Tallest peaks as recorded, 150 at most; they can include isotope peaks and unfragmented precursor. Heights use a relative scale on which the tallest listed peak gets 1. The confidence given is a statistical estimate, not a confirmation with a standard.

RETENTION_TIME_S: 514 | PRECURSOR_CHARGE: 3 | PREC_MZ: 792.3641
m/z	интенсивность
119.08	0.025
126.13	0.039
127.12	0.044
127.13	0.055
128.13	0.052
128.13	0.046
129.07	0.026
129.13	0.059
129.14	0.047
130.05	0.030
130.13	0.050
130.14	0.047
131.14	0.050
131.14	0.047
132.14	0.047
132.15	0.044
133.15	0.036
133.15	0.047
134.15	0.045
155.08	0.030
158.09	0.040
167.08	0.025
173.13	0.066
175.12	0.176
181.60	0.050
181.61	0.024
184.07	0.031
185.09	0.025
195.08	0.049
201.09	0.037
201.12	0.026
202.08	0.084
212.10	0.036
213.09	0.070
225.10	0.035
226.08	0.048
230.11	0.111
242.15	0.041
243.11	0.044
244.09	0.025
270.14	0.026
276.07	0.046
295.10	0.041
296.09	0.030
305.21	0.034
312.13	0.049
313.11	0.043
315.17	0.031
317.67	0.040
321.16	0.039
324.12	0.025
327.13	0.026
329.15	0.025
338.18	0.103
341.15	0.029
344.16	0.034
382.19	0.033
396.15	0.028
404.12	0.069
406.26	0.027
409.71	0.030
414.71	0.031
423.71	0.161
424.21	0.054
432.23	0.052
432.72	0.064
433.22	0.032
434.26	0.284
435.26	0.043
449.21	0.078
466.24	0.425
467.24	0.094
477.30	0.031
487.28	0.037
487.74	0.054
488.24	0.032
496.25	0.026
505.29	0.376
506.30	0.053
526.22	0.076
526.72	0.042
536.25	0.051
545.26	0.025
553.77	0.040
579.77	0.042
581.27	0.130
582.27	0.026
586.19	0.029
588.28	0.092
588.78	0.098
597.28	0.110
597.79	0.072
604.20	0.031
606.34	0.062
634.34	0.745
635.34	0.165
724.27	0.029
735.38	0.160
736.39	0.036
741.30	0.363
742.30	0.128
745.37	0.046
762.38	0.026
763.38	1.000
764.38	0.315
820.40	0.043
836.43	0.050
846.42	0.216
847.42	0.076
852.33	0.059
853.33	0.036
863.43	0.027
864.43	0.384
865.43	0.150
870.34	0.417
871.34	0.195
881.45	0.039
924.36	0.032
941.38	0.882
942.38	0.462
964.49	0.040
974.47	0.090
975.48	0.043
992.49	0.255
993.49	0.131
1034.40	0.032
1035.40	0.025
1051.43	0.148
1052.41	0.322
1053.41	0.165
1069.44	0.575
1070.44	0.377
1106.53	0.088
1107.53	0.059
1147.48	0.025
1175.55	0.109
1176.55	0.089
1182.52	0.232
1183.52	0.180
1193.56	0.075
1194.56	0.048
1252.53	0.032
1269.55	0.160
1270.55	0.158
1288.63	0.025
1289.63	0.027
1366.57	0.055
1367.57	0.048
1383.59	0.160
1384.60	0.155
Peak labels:
- y1, 175.12
- y2, 338.18
- y3, 466.24
- y4, 581.27
- y5, 741.30
- y6, 870.34
- y7, 941.38
- y8, 1069.44
- y9, 1182.52
- y10, 1269.55
- y11, 1383.59
- b1, 434.26
- b2, 505.29
- b3, 634.34
- b4, 763.38
- b5, 864.43
- b6, 992.49
- b7, 1106.53
- b8, 1193.56
- y1-NH3, 158.09
- y2-NH3, 321.16
- y3-NH3, 449.21
- y5-NH3, 724.27
- y6-H2O, 852.33
- y7-NH3, 924.36
- y8-H2O, 1051.43
- y8-NH3, 1052.41
- y8-H2O++, 526.22
- y10-NH3, 1252.53
- y11-NH3, 1366.57
- b2-H2O, 487.28
- b4-H2O, 745.37
- b5-H2O, 846.42
- b6-H2O, 974.47
- b8-H2O, 1175.55
- b9-H2O, 1288.63
- b9-NH3, 1289.63
- a1, 406.26
- a2, 477.30
- a3, 606.34
- a4, 735.38
- a5, 836.43
- a6, 964.49
- int SL-CO, 173.13
- int NS-H2O, 184.07
- int AE, 201.09
- int SL, 201.12
- int NS, 202.08
- int TQ-H2O, 212.10
- int TQ, 230.11
- int LQ, 242.15
- int QN, 243.11
- int DQ, 244.09
- int C(cam)D, 276.07
- int NSL, 315.17
- int QAE, 329.15
- int TQN, 344.16
- int C(cam)DQ, 404.12
- intact tag, 305.21
- reporter ion, 126.13
- reporter ion, 127.12
- reporter ion, 127.13
- reporter ion, 128.13
- reporter ion, 128.13
- reporter ion, 129.13
- reporter ion, 129.14
- reporter ion, 130.13
- reporter ion, 130.14
- reporter ion, 131.14
- reporter ion, 131.14
- reporter ion, 132.14
- reporter ion, 132.15
- reporter ion, 133.15
- reporter ion, 133.15
- reporter ion, 134.15
- b1 M+1, 435.26
- y3 M+1, 467.24
- b2 M+1, 506.30
- y8-H2O++ M+1, 526.72
- y4 M+1, 582.27
- b3 M+1, 635.34
- a4 M+1, 736.39
- y5 M+1, 742.30
- b4 M+1, 764.38
- b5-H2O M+1, 847.42
- y6-H2O M+1, 853.33
- b5 M+1, 865.43
- y6 M+1, 871.34
- y7 M+1, 942.38
- b6-H2O M+1, 975.48
- b6 M+1, 993.49
- y8-NH3 M+1, 1053.41
- y8 M+1, 1070.44
- b7 M+1, 1107.53
- b8-H2O M+1, 1176.55
- y9 M+1, 1183.52
- b8 M+1, 1194.56
- y10 M+1, 1270.55
- y11-NH3 M+1, 1367.57
- y11 M+1, 1384.60
Call: (tmtpro)-EAEETQNSLQAEC(cam)DQYR, very high, 99%
Chemical formula: C90[13C]7H152N26[15N]2O39S
Error: +1.6 ppm
Protein match: Ribosome-binding protein 1 (Rrbp1, Q99PL5)
Protein positions: 1315-1331
Taxon: Mus musculus

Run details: The sample was taken from Mus musculus. The sample: multiplex: pooled TMTpro-16plex channels of mixed experimental conditions. Digestion was done with trypsin. How were the spectra acquired? On Orbitrap Eclipse, using HCD.